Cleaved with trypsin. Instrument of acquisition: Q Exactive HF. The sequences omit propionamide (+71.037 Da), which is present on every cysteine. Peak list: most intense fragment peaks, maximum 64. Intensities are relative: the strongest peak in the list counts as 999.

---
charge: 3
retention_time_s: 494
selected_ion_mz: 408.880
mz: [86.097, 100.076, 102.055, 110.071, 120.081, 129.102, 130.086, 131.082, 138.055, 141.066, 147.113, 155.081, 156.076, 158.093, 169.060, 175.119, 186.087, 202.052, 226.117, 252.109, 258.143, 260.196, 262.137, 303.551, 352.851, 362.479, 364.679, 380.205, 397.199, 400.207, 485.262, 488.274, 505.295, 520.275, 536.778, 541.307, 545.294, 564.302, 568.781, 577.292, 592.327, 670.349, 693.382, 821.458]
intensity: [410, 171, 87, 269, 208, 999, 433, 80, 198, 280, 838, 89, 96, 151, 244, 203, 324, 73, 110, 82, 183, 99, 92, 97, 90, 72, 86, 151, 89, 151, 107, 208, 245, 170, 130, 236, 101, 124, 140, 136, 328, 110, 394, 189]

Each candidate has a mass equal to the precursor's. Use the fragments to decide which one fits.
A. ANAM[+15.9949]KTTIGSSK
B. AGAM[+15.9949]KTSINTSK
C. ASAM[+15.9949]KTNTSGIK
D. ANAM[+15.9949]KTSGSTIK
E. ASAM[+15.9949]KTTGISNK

D.

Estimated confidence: 0.99
Identified fragments: 86.097 = L/I immonium | 129.102 = y(1)-H2O | 130.086 = y(1)-NH3 | 147.113 = y(1) | 158.093 = a(2) | 169.060 = b(2)-NH3 | 186.087 = b(2) | 260.196 = y(2) | 488.274 = y(5)-NH3 | 505.295 = y(5) | 520.275 = y(10)++ | 545.294 = y(11)-CH4SO++ | 568.781 = y(11)-NH3++ | 577.292 = y(11)++ | 592.327 = y(6) | 693.382 = y(7) | 821.458 = y(8)